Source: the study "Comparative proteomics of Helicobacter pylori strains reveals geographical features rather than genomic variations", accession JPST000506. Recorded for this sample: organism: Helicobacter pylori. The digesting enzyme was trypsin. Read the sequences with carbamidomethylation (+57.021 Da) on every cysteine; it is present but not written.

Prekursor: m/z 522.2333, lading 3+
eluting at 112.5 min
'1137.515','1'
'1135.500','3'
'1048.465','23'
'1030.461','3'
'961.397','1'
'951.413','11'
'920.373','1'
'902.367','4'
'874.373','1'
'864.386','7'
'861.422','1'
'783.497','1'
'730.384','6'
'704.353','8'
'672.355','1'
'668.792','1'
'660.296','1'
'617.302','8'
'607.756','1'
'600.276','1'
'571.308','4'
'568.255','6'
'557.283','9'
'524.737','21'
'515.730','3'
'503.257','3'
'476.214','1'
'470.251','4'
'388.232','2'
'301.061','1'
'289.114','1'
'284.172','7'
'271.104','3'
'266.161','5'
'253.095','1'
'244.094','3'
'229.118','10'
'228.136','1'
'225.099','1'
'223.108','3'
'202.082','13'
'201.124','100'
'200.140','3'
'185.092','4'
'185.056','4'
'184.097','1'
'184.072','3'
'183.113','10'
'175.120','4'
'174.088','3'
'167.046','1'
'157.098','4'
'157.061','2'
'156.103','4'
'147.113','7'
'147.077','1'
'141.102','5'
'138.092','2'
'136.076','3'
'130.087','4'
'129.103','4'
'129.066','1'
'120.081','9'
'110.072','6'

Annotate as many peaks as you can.
110.072 -> H immonium, 120.081 -> F immonium, 129.103 -> y1-H2O, 130.087 -> y1-NH3, 147.113 -> y1, 157.098 -> internal SP-CO, 174.088 -> internal NS-CO, 184.072 -> internal NS-H2O, 185.092 -> internal SP, 200.140 -> internal LN-CO, 201.124 -> a2, 202.082 -> internal NS, 228.136 -> internal LN, 229.118 -> b2, 266.161 -> y2-H2O, 271.104 -> internal NSS-H2O, 284.172 -> y2, 289.114 -> internal NSS, 470.251 -> y3, 476.214 -> y7²⁺, 515.730 -> y8-H2O²⁺, 524.737 -> y8²⁺, 557.283 -> y4, 568.255 -> y9²⁺, 668.792 -> y11²⁺, 704.353 -> y5, 864.386 -> y6, 951.413 -> y7, 1030.461 -> y8-H2O, 1048.465 -> y8, 1135.500 -> y9

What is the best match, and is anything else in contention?
DLNSSPSCFSWHK (confident, 99%)